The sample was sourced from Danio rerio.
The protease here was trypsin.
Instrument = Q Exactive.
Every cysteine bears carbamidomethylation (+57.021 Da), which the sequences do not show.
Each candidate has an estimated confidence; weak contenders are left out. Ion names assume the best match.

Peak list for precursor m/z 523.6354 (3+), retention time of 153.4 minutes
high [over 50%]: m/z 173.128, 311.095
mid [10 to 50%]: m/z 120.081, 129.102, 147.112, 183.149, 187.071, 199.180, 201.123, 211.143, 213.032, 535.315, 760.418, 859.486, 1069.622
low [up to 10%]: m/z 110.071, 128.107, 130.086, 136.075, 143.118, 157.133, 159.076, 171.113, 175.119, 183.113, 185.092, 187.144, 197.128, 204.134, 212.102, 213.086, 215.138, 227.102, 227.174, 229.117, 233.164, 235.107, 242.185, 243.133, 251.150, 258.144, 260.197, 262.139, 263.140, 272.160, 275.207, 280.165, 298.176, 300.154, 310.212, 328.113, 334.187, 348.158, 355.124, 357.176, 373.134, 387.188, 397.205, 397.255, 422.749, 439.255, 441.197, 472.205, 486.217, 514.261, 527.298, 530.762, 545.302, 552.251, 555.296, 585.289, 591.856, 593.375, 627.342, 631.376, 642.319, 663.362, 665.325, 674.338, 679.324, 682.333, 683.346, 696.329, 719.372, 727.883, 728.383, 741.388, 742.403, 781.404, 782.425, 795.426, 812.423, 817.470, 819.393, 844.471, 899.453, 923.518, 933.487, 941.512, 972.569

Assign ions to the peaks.
147.112: y1, 275.207: y2, 631.376: y5, 760.418: y6, 859.486: y7, 972.569: y8, 1069.622: y9, 535.315: y9^2, 591.856: y10^2, 201.123: b2, 258.144: b3, 387.188: b4, 129.102: y1-H2O, 130.086: y1-NH3, 742.403: y6-H2O, 183.113: b2-H2O, 173.128: a2, 143.118: int(LG-CO), 159.076: int(GE-CO), 171.113: int(LG), 183.149: int(IP-CO), 187.071: int(GE), 211.143: int(IP), 215.138: int(EI-CO), 229.117: int(VE), 242.185: int(LK), 243.133: int(EI), 300.154: int(LGE), 310.212: int(PIV), 355.124: int(ENE-H2O), 357.176: int(NEL), 373.134: int(ENE), 397.205: int(GEIP), 439.255: int(PIVE), 472.205: int(VENE), 486.217: int(ENEL)

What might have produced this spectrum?
SLGEIPIVENELKK - 99%

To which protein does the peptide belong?
Coatomer subunit beta (copb1, Q66HV4), residues 482 to 495.

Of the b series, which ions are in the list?
b2, b3 and b4.

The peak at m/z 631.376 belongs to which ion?
m/z 631.376 is y5: the last 5 residues (NELKK), charge 1+.

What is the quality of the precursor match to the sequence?
Compared with the calculated m/z (523.6347), the error amounts to +1.4 ppm.